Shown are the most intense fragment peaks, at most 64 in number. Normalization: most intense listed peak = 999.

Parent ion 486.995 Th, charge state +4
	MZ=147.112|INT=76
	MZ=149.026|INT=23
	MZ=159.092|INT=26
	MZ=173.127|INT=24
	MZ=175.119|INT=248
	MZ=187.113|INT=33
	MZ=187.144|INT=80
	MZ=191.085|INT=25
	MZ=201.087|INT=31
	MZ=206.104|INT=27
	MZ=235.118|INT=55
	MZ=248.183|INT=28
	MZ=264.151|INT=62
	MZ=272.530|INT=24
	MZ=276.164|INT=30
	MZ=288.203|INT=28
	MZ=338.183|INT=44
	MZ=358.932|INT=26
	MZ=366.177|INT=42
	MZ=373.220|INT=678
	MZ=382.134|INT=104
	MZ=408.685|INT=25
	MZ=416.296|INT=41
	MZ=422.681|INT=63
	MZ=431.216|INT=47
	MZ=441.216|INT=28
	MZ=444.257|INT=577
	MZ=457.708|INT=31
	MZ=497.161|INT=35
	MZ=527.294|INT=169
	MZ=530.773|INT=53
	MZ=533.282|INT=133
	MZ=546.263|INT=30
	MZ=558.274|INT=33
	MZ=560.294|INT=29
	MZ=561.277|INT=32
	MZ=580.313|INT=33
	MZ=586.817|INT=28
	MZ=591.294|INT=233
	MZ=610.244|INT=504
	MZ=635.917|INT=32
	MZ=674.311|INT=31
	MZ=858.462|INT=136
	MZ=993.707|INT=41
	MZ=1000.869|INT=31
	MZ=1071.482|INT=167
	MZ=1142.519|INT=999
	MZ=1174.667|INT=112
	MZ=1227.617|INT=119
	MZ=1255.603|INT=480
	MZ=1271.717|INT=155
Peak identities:
- b(10), 1142.52
- y(3), 373.22
- y(4), 444.26
- b(5), 610.24
- b(11), 1255.60
- y(1), 175.12
- y(5), 591.29
- y(5)-CH4SO, 527.29
- b(9), 1071.48
- y(12)-CH4SO, 1271.72
- PHVQA internal, 533.28
- y(11)-CH4SO, 1174.67
- DHE internal, 382.13
- b(7)²⁺, 422.68
- PH internal, 235.12
- a(3), 338.18
- b(3), 366.18
- DHED internal, 497.16
- y(3)²⁺, 187.11
- y(2), 276.16
Call: IDHEDPHVQALVM(ox)APTR
Certainty: secure
Modified residues: oxidation on M13 | Formula: C83H133N25O27S | Backbone bonds with an ion: 11 of 16 | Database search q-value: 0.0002 | Protein's organism: Caenorhabditis elegans

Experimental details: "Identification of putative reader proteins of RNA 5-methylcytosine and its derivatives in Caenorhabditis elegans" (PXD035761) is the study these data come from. The sample is from Caenorhabditis elegans. Proteins were proteolysed with trypsin. The data come from Q Exactive. Processing: isotope clusters collapsed and converted to charge 1; other peaks left as measured.